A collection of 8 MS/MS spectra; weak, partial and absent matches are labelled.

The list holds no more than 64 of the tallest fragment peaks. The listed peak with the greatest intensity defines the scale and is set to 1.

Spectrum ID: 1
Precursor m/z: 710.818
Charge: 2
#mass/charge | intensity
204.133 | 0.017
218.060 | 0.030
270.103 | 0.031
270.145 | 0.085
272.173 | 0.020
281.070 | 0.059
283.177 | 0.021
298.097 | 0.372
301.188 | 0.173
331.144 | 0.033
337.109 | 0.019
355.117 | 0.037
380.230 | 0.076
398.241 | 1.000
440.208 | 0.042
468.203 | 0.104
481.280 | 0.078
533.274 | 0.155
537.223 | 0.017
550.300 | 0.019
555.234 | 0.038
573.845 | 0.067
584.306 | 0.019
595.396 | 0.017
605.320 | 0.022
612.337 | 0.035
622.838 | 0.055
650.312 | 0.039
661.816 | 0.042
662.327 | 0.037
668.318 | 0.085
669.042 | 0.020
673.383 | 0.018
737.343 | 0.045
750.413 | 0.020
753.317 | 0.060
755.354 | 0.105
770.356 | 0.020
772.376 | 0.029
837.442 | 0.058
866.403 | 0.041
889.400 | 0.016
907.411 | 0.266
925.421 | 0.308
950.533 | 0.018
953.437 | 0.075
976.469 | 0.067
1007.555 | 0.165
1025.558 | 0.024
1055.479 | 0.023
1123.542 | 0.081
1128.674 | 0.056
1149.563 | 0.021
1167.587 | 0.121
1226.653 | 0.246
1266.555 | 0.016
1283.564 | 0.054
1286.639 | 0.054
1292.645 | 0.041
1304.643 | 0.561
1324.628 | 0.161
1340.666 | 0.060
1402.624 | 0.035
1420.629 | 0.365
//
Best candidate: HC(cam)GLSLSST(ph)PPGK [probable]; else HC(cam)GLSLSS(ph)TPPGK [unlikely]
The site of the modification is ambiguous.
Labelled peaks, assuming the first: 398.24 y4, 298.10 b2, 1420.63 precursor, 925.42 b9-H3PO4, 301.19 y3, 755.35 b7, 468.20 b4, 668.32 b6, 1123.54 y11, 481.28 y5-H3PO4, 380.23 y4-H2O, 953.44 y9, 753.32 y7, 1283.56 y12, 737.34 b7-H2O, 440.21 a4, 866.40 y8, 650.31 b6-H2O, 555.23 b5, 355.12 b3, 331.14 int. C(cam)GL, 270.10 a2, 218.06 int. C(cam)G, 1025.56 y11-H3PO4, 283.18 y3-H2O, 337.11 b3-H2O, 537.22 b5-H2O, 204.13 y2, 1266.56 y12-NH3

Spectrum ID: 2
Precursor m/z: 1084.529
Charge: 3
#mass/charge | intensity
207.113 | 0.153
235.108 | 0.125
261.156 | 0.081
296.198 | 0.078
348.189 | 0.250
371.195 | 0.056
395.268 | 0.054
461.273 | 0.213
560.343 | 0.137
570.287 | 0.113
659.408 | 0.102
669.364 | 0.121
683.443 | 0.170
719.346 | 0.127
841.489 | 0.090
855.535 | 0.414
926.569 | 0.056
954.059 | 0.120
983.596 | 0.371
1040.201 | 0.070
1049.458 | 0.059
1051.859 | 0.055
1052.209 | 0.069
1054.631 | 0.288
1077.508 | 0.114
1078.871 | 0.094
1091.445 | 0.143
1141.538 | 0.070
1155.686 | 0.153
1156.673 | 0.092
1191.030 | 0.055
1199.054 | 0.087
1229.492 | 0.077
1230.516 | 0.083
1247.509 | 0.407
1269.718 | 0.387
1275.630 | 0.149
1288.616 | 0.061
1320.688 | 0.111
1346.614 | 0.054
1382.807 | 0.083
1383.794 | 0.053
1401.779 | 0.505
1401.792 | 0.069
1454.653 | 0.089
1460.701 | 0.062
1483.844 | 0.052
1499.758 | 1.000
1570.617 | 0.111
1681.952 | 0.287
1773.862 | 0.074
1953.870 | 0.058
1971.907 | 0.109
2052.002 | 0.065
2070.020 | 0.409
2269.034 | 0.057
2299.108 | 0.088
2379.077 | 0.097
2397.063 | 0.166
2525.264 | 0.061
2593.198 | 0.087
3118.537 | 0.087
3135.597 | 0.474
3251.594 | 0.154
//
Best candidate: AYTDFQNNHSS(ph)PKPTTLNTAGAPVVVISNK [likely]; else AYTDFQNNHS(ph)SPKPTTLNTAGAPVVVISNK [unlikely]; else AYT(ph)DFQNNHSSPKPTTLNTAGAPVVVISNK [unlikely]
The site of the modification is ambiguous.
Labelled peaks, assuming the first: 855.54 y8, 1247.51 b11-H3PO4, 1269.72 y13, 983.60 y10, 1054.63 y11, 1681.95 y17, 348.19 y3, 461.27 y4, 2397.06 b22, 3251.59 precursor, 207.11 a2, 1155.69 y12, 1091.45 b9, 560.34 y5, 235.11 b2, 954.06 y19^2, 1570.62 b13, 659.41 y6, 2379.08 b22-H2O, 1078.87 precursor-NH3^3, 841.49 y17^2, 2299.11 b22-H3PO4, 2593.20 b24, 1382.81 y14, 261.16 y2, 296.20 int. PVV, 2269.03 b20, 926.57 y9, 1051.86 precursor-H3PO4^3, 1346.61 b25^2, 395.27 int. PVVV, 1483.84 y15

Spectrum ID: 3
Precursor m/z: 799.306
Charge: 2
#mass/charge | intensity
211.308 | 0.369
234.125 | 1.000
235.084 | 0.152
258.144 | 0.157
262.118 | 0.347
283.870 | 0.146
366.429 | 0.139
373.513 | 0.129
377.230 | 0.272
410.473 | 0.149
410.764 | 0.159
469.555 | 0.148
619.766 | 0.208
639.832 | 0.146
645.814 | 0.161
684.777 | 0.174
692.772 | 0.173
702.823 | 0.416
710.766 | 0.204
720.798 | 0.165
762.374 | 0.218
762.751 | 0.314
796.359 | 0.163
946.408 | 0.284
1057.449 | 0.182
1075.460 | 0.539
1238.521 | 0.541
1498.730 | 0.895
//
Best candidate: NFYES(ph)DDDQKEK [probable]
Labelled peaks: 234.13 a2, 1238.52 y10-H3PO4, 1075.46 y9-H3PO4, 262.12 b2, 946.41 y8-H3PO4, 762.37 y6, 619.77 y10-H3PO4^2, 258.14 y2-H2O

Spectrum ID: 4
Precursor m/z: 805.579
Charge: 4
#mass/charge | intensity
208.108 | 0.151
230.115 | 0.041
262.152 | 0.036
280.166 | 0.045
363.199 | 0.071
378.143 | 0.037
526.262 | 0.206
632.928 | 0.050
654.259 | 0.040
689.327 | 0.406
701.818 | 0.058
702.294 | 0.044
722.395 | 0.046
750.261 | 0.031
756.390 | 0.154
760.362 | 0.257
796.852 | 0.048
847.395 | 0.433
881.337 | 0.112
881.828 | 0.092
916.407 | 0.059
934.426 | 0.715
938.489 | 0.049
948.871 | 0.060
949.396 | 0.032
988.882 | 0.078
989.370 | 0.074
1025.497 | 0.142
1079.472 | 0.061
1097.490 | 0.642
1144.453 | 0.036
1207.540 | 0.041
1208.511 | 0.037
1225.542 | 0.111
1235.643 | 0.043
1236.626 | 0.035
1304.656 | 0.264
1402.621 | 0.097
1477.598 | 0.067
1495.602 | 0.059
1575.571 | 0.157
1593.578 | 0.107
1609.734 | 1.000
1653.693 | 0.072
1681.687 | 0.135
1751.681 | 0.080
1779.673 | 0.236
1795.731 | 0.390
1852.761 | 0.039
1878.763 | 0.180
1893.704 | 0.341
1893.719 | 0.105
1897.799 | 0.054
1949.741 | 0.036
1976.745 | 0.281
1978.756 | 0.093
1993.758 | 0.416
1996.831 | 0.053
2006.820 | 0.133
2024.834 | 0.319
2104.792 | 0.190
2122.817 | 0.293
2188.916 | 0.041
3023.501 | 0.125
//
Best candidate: SRS(ph)HSDNDRPNC(cam)SWNTQYSSAYYTSR [possible]; else S(ph)RSHSDNDRPNC(cam)SWNTQYSSAYYTSR [unlikely]; else SRSHS(ph)DNDRPNC(cam)SWNTQYSSAYYTSR [unlikely]
The site of the modification is ambiguous.
Labelled peaks, assuming the first: 934.43 y8, 1097.49 y9, 847.40 y7, 689.33 y5, 1795.73 b15-H3PO4, 1893.70 b15, 2024.83 b17-H3PO4, 2122.82 b17, 1976.75 b16-H2O, 760.36 y6, 1779.67 b14, 526.26 y4, 2104.79 b17-H2O, 1575.57 b13-H2O, 1681.69 b14-H3PO4, 1225.54 y10, 1593.58 b13, 881.83 b14-NH3^2, 1751.68 a14, 988.88 b16-H2O^2, 989.37 b16-NH3^2, 363.20 y3, 1079.47 y9-H2O, 1495.60 b13-H3PO4, 1207.54 y10-H2O, 230.12 int. TQ, 1208.51 y10-NH3, 262.15 y2, 750.26 b6

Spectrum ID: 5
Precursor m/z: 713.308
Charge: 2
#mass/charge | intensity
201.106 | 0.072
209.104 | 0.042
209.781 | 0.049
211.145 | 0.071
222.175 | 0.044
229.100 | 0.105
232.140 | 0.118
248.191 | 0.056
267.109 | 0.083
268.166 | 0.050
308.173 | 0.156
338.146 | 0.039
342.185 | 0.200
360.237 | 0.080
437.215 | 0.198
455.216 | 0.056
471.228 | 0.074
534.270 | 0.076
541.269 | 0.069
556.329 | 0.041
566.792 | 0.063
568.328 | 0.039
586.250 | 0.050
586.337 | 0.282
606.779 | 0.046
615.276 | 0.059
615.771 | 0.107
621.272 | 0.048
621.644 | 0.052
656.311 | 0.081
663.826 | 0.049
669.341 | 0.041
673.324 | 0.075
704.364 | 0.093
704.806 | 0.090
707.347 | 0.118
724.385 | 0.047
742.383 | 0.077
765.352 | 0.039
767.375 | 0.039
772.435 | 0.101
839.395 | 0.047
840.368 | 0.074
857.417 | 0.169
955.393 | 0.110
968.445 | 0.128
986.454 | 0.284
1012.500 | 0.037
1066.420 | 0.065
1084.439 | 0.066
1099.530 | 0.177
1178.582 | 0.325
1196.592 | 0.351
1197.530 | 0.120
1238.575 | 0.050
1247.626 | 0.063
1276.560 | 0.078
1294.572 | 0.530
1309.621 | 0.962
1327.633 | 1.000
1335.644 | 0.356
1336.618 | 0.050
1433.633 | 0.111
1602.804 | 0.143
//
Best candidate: MPIEDSS(ph)PEKGR [likely]; else MPIEDS(ph)SPEKGR [unlikely]
The site of the modification is ambiguous.
Labelled peaks, assuming the first: 1294.57 y11, 1196.59 y11-H3PO4, 986.45 y9-H3PO4, 586.34 y5, 342.19 b3, 1099.53 y10-H3PO4, 857.42 y8-H3PO4, 1197.53 y10, 232.14 y2, 955.39 y8, 229.10 b2, 704.81 precursor-NH3^2, 360.24 y3, 1276.56 y11-H2O, 742.38 y7-H3PO4, 840.37 y7, 471.23 b4, 201.11 a2, 1084.44 y9, 1066.42 y9-H2O, 455.22 int. PIED, 586.25 b5, 568.33 y5-H2O

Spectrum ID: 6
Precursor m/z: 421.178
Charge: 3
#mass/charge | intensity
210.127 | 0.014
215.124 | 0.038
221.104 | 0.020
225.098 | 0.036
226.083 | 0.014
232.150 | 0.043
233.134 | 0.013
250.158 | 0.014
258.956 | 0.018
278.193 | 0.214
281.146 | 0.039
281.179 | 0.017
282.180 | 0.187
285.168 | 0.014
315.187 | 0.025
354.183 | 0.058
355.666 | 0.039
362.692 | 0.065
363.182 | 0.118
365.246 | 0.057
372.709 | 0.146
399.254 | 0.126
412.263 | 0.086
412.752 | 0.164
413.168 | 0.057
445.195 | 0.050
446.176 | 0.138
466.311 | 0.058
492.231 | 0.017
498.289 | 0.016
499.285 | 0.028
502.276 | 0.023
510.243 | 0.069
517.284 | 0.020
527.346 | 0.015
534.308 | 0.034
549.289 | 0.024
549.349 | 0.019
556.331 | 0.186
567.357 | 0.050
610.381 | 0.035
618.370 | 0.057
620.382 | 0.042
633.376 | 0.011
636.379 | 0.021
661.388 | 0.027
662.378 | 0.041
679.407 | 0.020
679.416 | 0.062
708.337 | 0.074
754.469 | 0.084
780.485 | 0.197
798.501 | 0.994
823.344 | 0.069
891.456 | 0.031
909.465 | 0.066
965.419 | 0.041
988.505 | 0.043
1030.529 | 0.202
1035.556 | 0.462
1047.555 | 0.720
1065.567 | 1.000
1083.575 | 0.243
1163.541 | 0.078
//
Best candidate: RGAS(ph)S(ph)SPQRR [unlikely]; else RGAS(ph)SS(ph)PQRR [unlikely]; else RGASS(ph)S(ph)PQRR [unlikely]
The site of the modification is ambiguous.
Labelled peaks, assuming the first: 556.33 y4, 354.18 b4-H3PO4, 285.17 b3

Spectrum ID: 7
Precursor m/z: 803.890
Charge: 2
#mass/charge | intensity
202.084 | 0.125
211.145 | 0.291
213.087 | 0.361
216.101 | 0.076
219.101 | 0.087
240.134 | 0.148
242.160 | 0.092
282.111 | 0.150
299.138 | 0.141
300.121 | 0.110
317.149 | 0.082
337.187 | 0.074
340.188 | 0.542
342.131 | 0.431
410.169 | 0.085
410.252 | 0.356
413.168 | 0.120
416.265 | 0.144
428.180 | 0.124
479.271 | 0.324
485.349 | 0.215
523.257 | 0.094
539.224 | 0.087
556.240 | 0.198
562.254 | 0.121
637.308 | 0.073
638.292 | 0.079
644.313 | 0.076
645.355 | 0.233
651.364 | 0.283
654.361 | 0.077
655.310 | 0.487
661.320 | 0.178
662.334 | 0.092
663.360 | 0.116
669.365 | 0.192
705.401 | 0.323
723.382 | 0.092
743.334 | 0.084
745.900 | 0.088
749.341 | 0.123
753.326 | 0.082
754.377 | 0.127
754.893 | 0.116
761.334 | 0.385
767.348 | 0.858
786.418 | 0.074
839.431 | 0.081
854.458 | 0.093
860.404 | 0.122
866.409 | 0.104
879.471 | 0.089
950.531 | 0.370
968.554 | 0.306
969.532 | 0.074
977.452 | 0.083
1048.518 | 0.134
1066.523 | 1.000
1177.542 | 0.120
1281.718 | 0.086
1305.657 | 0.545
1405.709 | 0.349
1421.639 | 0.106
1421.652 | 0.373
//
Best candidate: NSPLEPDTST(ph)PLKK [possible]; else NSPLEPDTS(ph)TPLKK [unlikely]; else NSPLEPDT(ph)STPLKK [unlikely]
The site of the modification is ambiguous.
Labelled peaks, assuming the first: 1066.52 y9, 340.19 int. PLE, 342.13 int. EPD, 1405.71 y12, 968.55 y9-H3PO4, 485.35 y4, 282.11 b3-NH3, 299.14 b3, 1048.52 y9-H2O, 202.08 b2, 523.26 b5-H2O

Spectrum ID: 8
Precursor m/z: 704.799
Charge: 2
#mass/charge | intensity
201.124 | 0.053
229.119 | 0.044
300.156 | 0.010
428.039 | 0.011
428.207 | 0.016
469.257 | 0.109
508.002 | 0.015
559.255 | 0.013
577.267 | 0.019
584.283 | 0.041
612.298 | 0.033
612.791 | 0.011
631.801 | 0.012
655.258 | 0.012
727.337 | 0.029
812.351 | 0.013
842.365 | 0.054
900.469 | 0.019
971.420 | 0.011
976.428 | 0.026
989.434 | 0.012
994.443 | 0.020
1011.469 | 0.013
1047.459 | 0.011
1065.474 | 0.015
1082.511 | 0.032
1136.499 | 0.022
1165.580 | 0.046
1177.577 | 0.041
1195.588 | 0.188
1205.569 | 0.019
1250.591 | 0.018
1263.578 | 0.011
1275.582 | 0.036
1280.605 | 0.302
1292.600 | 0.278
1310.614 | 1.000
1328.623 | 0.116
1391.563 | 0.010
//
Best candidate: DLAS(ph)SRDDFFR [possible]; else DLASS(ph)RDDFFR [possible]
The site of the modification is ambiguous.
Labelled peaks, assuming the first: 1195.59 y10-H3PO4, 469.26 y3, 842.37 b8-H3PO4, 201.12 a2, 229.12 b2, 584.28 y4, 1082.51 y9-H3PO4, 727.34 b7-H3PO4, 1136.50 b10-H3PO4, 428.21 y6^2, 1011.47 y8-H3PO4, 989.43 b9-H3PO4, 300.16 b3

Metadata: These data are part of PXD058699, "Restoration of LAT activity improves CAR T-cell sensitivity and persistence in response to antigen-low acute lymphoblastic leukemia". Species: Homo sapiens. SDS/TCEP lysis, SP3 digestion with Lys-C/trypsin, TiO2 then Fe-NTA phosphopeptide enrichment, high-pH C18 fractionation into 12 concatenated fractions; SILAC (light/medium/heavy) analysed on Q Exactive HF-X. The proteins had been digested by trypsin. Run on Q Exactive HF-X. Fragments with a clear isotope pattern were recalculated as singly charged ions.